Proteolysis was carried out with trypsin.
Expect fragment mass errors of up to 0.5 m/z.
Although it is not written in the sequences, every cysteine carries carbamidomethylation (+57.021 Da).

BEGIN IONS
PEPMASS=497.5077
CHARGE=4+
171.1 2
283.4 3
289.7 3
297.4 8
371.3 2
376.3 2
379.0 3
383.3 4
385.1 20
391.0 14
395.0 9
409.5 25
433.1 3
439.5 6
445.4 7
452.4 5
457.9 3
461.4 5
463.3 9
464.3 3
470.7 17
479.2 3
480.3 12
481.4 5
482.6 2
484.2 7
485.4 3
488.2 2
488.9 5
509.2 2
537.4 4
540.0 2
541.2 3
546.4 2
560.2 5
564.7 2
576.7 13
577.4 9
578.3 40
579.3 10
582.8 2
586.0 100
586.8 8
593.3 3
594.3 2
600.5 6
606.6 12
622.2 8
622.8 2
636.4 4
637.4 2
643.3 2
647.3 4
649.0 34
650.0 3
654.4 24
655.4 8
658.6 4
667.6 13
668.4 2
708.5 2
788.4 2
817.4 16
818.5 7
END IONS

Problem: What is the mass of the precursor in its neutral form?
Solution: 1986.002 Da, the result of (m/z minus 1.00728) times 4.

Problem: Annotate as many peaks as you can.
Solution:
- 463.3: y4
- 578.3: y5
- 788.4: y7
- 395.0: y7++
- 537.4: y10++
- 586.0: y11++
- 667.6: y12++
- 171.1: b2
- 371.3: b4
- 541.2: b6
- 654.4: b7
- 817.4: b8
- 409.5: b8++
- 649.0: b13++
- 636.4: b7-H2O
- 464.3: y4 isotope
- 579.3: y5 isotope
- 637.4: b7-H2O isotope
- 655.4: b7 isotope
- 818.5: b8 isotope

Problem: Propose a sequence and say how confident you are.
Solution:
1) GIAELGIYPAVDPLDSNSR (prob. 0.99)

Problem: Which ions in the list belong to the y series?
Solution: y4, y5, y7, y10, y11 and y12.

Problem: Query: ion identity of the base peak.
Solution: For m/z 586.0, the assignment is y11++: the last 11 residues (PAVDPLDSNSR), charge 2+.

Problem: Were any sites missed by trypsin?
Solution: No site was missed.

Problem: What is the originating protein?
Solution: ATP synthase subunit beta (A0A8W8M9U1), residues 386 to 404; number of other genes with the same peptide: 2.